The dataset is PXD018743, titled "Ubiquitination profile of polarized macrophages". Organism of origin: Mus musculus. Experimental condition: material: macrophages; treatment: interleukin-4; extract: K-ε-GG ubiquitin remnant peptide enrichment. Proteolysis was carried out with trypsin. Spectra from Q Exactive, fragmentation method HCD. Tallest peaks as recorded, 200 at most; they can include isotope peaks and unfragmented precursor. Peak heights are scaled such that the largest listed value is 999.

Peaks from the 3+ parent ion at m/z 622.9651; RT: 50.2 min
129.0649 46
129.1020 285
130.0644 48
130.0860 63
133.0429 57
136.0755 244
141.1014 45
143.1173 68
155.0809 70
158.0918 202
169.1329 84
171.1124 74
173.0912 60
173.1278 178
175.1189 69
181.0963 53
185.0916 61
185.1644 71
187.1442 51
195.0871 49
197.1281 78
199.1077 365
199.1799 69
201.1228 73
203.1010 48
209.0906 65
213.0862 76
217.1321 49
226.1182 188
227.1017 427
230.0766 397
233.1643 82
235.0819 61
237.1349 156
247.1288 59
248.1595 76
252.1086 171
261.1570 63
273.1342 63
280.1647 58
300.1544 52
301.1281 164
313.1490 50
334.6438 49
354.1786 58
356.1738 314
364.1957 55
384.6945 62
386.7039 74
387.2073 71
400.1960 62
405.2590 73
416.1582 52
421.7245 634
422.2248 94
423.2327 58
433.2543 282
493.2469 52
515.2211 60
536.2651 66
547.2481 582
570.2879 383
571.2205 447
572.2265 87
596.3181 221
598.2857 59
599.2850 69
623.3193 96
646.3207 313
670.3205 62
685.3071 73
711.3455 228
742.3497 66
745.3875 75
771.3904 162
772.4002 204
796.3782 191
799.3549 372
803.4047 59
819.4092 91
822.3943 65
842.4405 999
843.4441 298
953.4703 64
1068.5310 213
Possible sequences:
* GGDPTK(gg)EPEPVVHYDI, almost certain, 99%
Calculated mass: 1865.8796 Da
Intensity explained: 50%
Bond coverage: 8 of 15
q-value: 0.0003
From protein: NADH dehydrogenase [ubiquinone] 1 beta subcomplex subunit 8, mitochondrial (Ndufb8, Q9D6J5)
Residues: 171-186
Species: Mus musculus
Observed mass: 1865.873 Da
Assignments: 842.4405 is y7, 421.7245 is y7^2, 547.2481 is y4, 230.0766 is b3, 570.2879 is int(PTK(gg)E), 799.3549 is b7, 646.3207 is y5, 843.4441 is y7 13C, 433.2543 is int(PVVH), 136.0755 is imm. Y, 711.3455 is y11-H2O^2, 596.3181 is int(PVVHY), 1068.5310 is y9, 796.3782 is int(PTK(gg)EPE), 422.2248 is y7^2 13C, 819.4092 is y13^2, 745.3875 is y6, 599.2850 is y10^2, 953.4703 is y8-H2O, 400.1960 is int(VHY), 670.3205 is b6, 515.2211 is int(VHYD), 598.2857 is int(K(gg)EPE), 247.1288 is y2, 364.1957 is y6-H2O^2, 416.1582 is int(HYD)